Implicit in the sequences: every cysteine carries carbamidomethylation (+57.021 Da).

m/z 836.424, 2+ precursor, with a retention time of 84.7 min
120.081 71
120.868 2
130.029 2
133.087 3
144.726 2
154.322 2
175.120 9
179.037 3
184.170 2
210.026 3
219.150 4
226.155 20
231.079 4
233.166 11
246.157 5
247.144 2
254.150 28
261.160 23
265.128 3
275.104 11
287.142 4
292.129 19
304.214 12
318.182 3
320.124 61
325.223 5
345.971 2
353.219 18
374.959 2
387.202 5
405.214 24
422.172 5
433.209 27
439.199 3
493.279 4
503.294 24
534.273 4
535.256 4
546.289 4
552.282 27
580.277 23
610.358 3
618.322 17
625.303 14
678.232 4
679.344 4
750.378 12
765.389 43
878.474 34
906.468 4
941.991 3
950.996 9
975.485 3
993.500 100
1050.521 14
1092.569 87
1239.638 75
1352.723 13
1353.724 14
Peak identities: {"993.500": "y9+", "1092.569": "y10+", "1239.638": "y11+", "120.081": "imm. F", "320.124": "b3+", "765.389": "y7+", "878.474": "y8+", "433.209": "b4+", "552.282": "a5+", "503.294": "y5+", "405.214": "a4+", "580.277": "b5+", "261.160": "FL internal", "292.129": "a3+", "618.322": "y6+", "1353.724": "y12+ isotope", "1352.723": "y12+", "233.166": "FL-CO internal", "175.120": "y1+", "246.157": "y2+", "679.344": "b6+", "219.150": "FV-CO internal", "318.182": "GFL internal", "975.485": "y9-H2O+", "247.144": "FV internal"}
Candidate: N(deam)GFLFVDIFDSAVAR, 0.98
Mods: deamidation on N1 | Elemental formula: C78H114N18O23 | Calculated mass: 1670.8304 Da | Intensity explained: 77% | Bonds covered: 10 of 14 | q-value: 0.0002 | Protein match: Slr0144 protein (slr0144, P74443) | Position in protein: 167-181 | Observed mass: 1670.833 Da | Order taken from the database: N1-F3, S11-V13

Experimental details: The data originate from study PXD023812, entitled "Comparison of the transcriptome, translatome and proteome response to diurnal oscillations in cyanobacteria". Sampled organism(s): Synechocystis sp. PCC 6803 substr. GT-I. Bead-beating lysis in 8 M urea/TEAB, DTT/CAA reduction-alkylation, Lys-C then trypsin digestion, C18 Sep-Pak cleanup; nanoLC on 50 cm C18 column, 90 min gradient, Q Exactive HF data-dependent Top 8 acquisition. Experimental condition: strain: PCC 6803 substrain GT-I; material: cells; medium: BG-11; setting: turbidostat photobioreactor, artificial day-night light regime, 7% CO2. Protein cleavage by trypsin. The fragmentation method was HCD, and the measurements were made on Q Exactive HF.